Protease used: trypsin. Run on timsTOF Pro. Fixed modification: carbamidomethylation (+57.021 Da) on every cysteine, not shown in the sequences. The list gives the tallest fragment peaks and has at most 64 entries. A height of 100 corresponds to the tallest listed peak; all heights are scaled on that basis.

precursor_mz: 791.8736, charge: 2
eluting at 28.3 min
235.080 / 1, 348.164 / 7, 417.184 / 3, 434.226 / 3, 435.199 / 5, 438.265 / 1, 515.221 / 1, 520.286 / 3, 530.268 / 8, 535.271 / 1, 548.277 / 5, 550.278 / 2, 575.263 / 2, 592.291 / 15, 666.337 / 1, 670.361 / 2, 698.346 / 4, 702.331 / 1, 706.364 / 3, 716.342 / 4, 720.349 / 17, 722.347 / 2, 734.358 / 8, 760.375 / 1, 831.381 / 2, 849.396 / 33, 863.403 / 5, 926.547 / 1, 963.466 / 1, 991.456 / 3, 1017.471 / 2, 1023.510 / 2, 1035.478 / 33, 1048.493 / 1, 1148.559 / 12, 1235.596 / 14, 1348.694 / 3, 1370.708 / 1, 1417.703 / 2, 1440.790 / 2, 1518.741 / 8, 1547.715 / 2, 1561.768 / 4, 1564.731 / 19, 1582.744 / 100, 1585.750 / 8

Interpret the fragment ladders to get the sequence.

The neutral mass is 1581.733 Da for the 2+ precursor at m/z 791.8736.

y series (read from the C-terminus; start 19.018, water plus a proton):
y? 434.226: +415.208 = an unresolved gap
y? 535.271: +101.045 = T
y? 592.291: +57.020 = G
y? 720.349: +128.058 = Q
y? 849.396: +129.047 = a mass that would fit E
y? 1035.478: +186.082 = W
y? 1148.559: +113.081 = L/I
y? 1235.596: +87.037 = S
y? 1348.694: +113.098 = L/I
Step from the final y ion to the whole peptide (MH+): 234.05 = an unresolved gap

b ladder, read from the N-terminal end, beginning with a proton (1.007):
b2 235.080: +234.073 = a gap, perhaps M(+15.99) + S
b3 348.164: +113.084 = L/I
b4 435.199: +87.035 = S
b5 548.277: +113.078 = L/I
b6 734.358: +186.081 = W
b7 863.403: +129.045 = a mass that would fit E
b8 991.456: +128.053 = Q
b9 1048.493: +57.037 = G

Reading, N- to C-terminus: [gap 234.073]LSLW[gap 129.045]QGT[gap 415.208] (unresolved stretches are given as masses). L = Leu or Ile.

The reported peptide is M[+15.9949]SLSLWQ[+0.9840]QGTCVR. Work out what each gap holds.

- M[+15.9949]S: calculated 234.067, observed 234.073
- Q[+0.9840]: calculated 129.043, observed 129.045
- C[+57.0215]VR: calculated 415.200, observed 415.208
Total: 1581.728 Da calculated, 1581.733 Da from the precursor.

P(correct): 0.99
Fragment matches:
235.080: b2
348.164: b3
417.184: b4-H2O
434.226: y3
435.199: b4
520.286: a5
530.268: b5-H2O
535.271: y4
548.277: b5
575.263: y5-NH3
592.291: y5
666.337: y11-NH3²⁺
670.361: b6-CH4SO
702.331: y6-H2O
706.364: a6
716.342: b6-H2O
720.349: y6
734.358: b6
831.381: y7-H2O
849.396: y7
863.403: b7
963.466: a8
991.456: b8
1017.471: y8-H2O
1035.478: y8
1048.493: b9
1148.559: y9
1235.596: y10
1348.694: y11
1417.703: y12-H2O
1582.744: prec